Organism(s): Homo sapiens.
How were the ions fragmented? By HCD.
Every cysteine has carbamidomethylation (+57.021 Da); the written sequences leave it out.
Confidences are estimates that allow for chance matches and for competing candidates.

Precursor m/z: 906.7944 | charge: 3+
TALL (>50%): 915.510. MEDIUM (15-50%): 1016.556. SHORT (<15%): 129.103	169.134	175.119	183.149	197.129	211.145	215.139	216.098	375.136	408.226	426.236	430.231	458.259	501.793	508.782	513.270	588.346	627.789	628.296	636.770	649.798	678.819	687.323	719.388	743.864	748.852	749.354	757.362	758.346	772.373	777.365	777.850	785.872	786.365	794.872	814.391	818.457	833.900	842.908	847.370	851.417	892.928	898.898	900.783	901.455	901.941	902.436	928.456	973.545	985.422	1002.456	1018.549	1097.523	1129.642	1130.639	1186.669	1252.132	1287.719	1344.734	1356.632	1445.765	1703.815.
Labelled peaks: y1 +R (175.12), y5 (588.35), y6 +M (719.39), y7 +V (818.46), y8 +P (915.51), y8++ (458.26), y9 +T (1016.56), y9++ (508.78), y10 +L (1129.64), y11 +G (1186.67), y12 +T (1287.72), y13 +G (1344.73), b3 +GGT (216.10), b5 +PL (426.24), b13++ (687.32), b16++ +GTG (794.87), b17++ +L (851.42), b18++ +T (901.94), y17-H2O++ (901.46), b5-H2O (408.23), b12-H2O++ (627.79), b18-H2O++ (892.93), precursor-NH3+++ (900.78), internal PV-CO (169.13), internal PL-CO (183.15), internal PV (197.13), internal PL (211.15), internal LT (215.14), internal ENM (375.14), b12-H2O++ 13C (628.30), b18++ 13C (902.44), y10 13C (1130.64)
Sequences that fit:
  GGTPLTNKENMETGTGLTPVMTQALR via the M+1 peak, probability 0.90
Matched intensity: 75%
Cleavages seen: 12 of 25
From protein: Proline-rich protein 11 (PRR11, Q96HE9)
Position in protein: 309-334
Species: Homo sapiens
Observed mass: 2717.361 Da (M+1 peak)
Stretches of unproven order: G1-T3, P4-L5, T6-T13, T22-L25